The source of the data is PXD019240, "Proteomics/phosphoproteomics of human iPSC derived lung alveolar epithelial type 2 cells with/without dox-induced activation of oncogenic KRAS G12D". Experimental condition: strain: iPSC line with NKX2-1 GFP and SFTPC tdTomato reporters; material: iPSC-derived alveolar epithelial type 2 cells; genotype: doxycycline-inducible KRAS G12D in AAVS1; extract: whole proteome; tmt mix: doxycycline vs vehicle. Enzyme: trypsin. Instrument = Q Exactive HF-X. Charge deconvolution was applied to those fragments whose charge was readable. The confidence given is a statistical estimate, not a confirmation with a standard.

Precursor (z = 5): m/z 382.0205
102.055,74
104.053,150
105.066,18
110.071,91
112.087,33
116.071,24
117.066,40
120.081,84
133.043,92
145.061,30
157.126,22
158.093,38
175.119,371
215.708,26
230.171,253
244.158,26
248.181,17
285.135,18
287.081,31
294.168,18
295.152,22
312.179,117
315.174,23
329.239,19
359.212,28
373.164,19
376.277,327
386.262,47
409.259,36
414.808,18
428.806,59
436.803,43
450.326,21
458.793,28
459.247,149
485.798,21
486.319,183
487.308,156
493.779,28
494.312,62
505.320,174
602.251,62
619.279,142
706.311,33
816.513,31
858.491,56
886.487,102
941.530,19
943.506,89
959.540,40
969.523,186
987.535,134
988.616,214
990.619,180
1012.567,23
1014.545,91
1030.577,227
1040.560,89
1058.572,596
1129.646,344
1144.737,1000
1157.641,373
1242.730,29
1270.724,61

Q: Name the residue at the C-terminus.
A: The residue is lysine (K).

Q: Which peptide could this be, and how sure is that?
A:
- (tmt)-EHRPHTAVLMEK(tmt) (99%)

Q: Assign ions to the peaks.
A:
y1: 376.277
y2: 505.320
b1: 359.212
b5: 886.487
b6: 987.535
b7: 1058.572
b8: 1157.641
b9: 1270.724
y2-H2O: 487.308
y2-H2O++: 244.158
b6-H2O: 969.523
b7-H2O: 1040.560
a5: 858.491
a6: 959.540
a7: 1030.577
a8: 1129.646
a9: 1242.730
imm. E: 102.055
imm. M: 104.053
imm. H: 110.071
imm. R-NH3: 112.087
cleaved tag: 230.171

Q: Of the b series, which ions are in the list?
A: b1, b5, b6, b7, b8 and b9.

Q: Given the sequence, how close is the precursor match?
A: Since the calculated m/z is 382.0205, the error works out to 0.0 ppm.